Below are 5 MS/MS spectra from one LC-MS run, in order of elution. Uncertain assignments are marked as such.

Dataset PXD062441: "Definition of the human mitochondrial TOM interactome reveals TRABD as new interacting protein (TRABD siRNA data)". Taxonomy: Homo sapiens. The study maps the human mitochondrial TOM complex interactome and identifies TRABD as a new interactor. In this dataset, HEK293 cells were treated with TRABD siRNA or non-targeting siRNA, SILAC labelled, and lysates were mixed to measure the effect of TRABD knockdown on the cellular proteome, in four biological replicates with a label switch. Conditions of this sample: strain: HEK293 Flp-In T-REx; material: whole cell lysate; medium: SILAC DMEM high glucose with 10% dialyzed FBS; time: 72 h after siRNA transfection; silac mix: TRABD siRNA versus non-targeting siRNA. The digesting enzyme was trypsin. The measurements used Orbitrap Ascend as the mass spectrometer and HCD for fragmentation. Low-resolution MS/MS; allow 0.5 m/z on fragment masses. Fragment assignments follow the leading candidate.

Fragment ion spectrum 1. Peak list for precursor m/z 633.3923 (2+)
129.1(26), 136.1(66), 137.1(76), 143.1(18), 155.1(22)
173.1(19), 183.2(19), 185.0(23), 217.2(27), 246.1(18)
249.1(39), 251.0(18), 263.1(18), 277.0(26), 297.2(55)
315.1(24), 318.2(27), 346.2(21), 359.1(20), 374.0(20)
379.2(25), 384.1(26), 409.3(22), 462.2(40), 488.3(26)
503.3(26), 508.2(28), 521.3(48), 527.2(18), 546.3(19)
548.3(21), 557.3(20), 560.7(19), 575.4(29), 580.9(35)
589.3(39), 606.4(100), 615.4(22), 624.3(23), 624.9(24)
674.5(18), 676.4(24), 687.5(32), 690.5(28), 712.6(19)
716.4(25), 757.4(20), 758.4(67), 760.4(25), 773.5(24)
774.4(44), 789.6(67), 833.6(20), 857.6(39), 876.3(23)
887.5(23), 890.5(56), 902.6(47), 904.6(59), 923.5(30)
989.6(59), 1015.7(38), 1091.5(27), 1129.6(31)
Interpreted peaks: y1 = 155.1, y2 = 318.2, y4 = 462.2, y5 = 575.4, y6 = 676.4, y7 = 789.6, y8 = 902.6, y9 = 1015.7, y10 = 1129.6, b2 = 251.0, y1-H2O = 137.1, b3-H2O = 346.2, b6-NH3 = 674.5, precursor-H2O++ = 624.3, Imm-Y = 136.1
Hits:
1) K(+8.01)NILLTIGSYK(+8.01) | confident
Mods: a heavy SILAC label on K1 and a heavy SILAC label on K11 | Order taken from the database: G8-S9

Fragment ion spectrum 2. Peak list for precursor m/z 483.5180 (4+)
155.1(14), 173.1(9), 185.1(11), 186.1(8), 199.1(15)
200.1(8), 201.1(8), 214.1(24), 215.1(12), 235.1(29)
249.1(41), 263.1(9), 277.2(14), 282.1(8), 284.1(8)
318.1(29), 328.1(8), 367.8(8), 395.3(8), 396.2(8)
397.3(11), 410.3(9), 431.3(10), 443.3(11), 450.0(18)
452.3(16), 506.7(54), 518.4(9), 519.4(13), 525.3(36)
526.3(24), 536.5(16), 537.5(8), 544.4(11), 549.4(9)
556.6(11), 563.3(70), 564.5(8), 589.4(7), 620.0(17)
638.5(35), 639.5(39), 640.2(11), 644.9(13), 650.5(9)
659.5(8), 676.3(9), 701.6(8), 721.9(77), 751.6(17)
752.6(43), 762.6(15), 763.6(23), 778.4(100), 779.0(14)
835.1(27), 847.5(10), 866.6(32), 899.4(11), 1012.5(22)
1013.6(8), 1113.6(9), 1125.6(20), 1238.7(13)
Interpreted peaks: y1 = 155.1, y2 = 318.1, y3 = 431.3, y4 = 544.4, y5 = 659.5, y9 = 1113.6, y11++ = 721.9, y12++ = 778.4, y13++ = 835.1, b2 = 263.1, a2 = 235.1
Hits:
1) VYLLYR(+10.01)PGHYDILYK(+8.01) | confident
Mods: a heavy SILAC label on R6 and a heavy SILAC label on K15 | Order taken from the database: V1-Y2, Y5-R6, P7-Y10

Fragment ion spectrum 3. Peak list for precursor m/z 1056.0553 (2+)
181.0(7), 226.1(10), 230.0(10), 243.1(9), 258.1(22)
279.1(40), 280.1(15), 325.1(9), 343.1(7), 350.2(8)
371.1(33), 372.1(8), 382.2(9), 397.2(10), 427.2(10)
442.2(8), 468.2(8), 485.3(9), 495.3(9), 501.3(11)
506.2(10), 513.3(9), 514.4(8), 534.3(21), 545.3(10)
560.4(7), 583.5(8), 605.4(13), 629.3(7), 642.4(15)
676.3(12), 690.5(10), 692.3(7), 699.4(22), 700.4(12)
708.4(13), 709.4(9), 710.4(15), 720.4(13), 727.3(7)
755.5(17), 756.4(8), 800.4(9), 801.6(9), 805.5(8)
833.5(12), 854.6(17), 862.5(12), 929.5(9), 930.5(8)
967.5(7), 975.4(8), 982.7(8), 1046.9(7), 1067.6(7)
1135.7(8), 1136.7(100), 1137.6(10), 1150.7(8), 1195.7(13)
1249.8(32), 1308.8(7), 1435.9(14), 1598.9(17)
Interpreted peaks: y6 = 710.4, y10 = 1136.7, y11 = 1249.8, y12 = 1435.9, y13 = 1598.9, y13++ = 800.4, b5 = 513.3, b6 = 676.3, b7 = 862.5, b8 = 975.4, y5-H2O = 605.4, y6-H2O = 692.3, b5-H2O = 495.3, a5 = 485.3, b4-H2O or y3 = 382.2, precursor-H2O++ = 1046.9, y10 iso1 = 1137.6
Hits:
1) AAPC(+57.02)IYWLPLTDSQIVQK(+8.01) | fairly confident
Mods: carbamidomethylation on C4 and a heavy SILAC label on K18 | Order taken from the database: A1-I5, P9-D12, S13-K18

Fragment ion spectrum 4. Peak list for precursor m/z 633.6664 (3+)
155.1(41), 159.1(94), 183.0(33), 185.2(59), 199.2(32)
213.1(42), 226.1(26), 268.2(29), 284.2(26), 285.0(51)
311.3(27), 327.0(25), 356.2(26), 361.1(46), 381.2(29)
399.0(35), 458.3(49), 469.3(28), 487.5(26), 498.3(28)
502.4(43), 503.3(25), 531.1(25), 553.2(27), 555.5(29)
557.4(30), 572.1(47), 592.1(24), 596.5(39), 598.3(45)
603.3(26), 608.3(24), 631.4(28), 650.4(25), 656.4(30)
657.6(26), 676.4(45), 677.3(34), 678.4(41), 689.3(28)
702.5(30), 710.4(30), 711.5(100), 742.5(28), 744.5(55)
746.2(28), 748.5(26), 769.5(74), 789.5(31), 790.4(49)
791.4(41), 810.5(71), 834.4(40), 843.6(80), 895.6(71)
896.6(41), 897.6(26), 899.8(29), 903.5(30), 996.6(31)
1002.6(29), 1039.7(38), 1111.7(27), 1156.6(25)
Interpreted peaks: y1 = 155.1, y2 = 268.2, y3 = 381.2, y5 = 596.5, y6 = 711.5, y7 = 810.5, y8 = 996.6, y9 = 1111.7, b4 = 356.2, b8 = 903.5, Imm-W = 159.1
Hits:
1) LQGGFVWDWVDQSLIK(+8.01) | confident
Mods: a heavy SILAC label on K16 | Order taken from the database: L1-G4, F5-W7, Q12-S13

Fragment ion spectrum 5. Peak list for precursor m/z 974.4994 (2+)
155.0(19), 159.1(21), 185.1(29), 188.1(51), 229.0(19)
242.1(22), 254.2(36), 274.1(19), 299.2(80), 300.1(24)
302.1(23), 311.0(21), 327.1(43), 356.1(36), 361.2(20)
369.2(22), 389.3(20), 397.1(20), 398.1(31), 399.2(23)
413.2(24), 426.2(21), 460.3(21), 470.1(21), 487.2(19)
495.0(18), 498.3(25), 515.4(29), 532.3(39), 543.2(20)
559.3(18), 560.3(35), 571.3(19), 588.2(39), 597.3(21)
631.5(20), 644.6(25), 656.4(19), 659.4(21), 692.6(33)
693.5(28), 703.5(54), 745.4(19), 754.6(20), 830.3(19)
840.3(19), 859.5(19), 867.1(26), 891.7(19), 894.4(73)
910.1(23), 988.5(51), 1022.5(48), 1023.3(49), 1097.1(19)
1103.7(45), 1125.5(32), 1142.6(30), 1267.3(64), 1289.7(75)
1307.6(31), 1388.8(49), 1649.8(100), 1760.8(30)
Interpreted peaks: y4 = 460.3, y5 = 588.2, y6 = 703.5, y8 = 988.5, y8++ = 495.0, y9 = 1103.7, y10 = 1289.7, y11 = 1388.8, y14 = 1649.8, b2 = 299.2, b3 = 356.1, b4 = 413.2, b5 = 560.3, b6 = 659.4, y5-NH3 = 571.3, b5-NH3 = 543.2, a5 = 532.3, Imm-W = 159.1
Hits:
1) (+57.02)-LQGGFVWDWVDQSLIK | leaning